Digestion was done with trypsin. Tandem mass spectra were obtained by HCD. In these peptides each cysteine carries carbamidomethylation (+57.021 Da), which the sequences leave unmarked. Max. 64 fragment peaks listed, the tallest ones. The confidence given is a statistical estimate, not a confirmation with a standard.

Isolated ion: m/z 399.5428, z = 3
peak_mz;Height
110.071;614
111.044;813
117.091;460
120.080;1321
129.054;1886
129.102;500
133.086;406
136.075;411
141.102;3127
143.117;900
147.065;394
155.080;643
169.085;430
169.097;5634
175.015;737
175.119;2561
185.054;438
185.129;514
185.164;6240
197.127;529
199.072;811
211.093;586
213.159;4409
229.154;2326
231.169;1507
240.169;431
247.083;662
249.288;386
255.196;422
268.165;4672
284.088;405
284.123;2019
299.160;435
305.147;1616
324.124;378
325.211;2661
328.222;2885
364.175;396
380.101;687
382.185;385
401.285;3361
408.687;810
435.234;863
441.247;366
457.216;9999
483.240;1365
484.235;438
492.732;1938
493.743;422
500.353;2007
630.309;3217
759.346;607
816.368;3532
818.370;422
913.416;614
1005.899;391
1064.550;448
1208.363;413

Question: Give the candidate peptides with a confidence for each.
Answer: VLAPGEFGNHR
Conf.: very strong, 99%

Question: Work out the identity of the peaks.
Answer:
110.071 → Imm-H
120.080 → Imm-F
141.102 → internal AP-CO
155.080 → internal PG
169.097 → internal AP
175.119 → y1
185.129 → internal LA
185.164 → a2
213.159 → b2
284.123 → internal PGE
305.147 → y8+++
408.687 → y7++
457.216 → y8++
483.240 → y4
492.732 → y9++
630.309 → y5
759.346 → y6
816.368 → y7
913.416 → y8